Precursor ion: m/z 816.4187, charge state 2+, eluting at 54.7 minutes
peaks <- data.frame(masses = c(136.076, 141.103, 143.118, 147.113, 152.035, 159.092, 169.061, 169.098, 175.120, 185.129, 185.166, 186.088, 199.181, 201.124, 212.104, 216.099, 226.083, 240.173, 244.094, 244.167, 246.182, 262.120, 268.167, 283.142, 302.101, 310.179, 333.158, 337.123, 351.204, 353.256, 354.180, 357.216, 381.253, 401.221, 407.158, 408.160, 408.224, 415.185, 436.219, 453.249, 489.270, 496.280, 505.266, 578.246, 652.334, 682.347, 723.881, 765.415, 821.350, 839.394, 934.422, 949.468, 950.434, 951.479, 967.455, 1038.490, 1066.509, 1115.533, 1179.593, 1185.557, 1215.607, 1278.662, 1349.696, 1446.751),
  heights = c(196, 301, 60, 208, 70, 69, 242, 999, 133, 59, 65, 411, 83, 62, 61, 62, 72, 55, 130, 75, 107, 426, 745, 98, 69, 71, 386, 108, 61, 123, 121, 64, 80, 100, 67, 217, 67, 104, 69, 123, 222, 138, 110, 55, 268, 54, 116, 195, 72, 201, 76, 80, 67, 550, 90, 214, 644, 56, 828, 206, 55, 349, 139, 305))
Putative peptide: GQPAVIDGELYNEVK (confidence 0.99)
Chemical formula: C72H114N18O25 | Calculated mass: 1630.8203 Da | Explained intensity: 69% | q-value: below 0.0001 | Protein match: Nuclear migration protein nudC (NUDC, A0A6J2AYU7) | Observed mass: 1630.823 Da
Assigned peaks: y1 = 147.113 | y2 = 246.182 | y4 = 489.270 | y5 = 652.334 | y6 = 765.415 | y8 = 951.479 | y9 = 1066.509 | y10 = 1179.593 | y11 = 1278.662 | y12 = 1349.696 | y13 = 1446.751 | y13 2+ = 723.881 | b2 = 186.088 | b3 = 283.142 | b4 = 354.180 | b5 = 453.249 | y3-H2O = 357.216 | b2-NH3 = 169.061 | b5-NH3 = 436.219 | PA-CO internal = 141.103 | PA internal = 169.098 | NE-CO internal = 216.099 | NE-H2O internal = 226.083 | NE internal = 244.094 | PAV internal = 268.167 | DGE internal = 302.101 | PAVI internal = 381.253 | YNE internal = 407.158 | IDGE internal = 415.185 | PAVID internal = 496.280 | imm(Y) = 136.076
Apparently also in the isolation window: FNALFAQGNYSEAAK (2+, m/z 815.90): b2 = 262.120 | b3 = 333.158 | y5 = 505.266 | y8 = 839.394 | y9 = 967.455 | y10 = 1038.490 | y11 = 1185.557

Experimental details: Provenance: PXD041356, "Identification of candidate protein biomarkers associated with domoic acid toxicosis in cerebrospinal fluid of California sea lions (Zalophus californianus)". The sample under study is from Zalophus californianus. The digest was prepared with trypsin. The mass spectrometer was Orbitrap Fusion Lumos.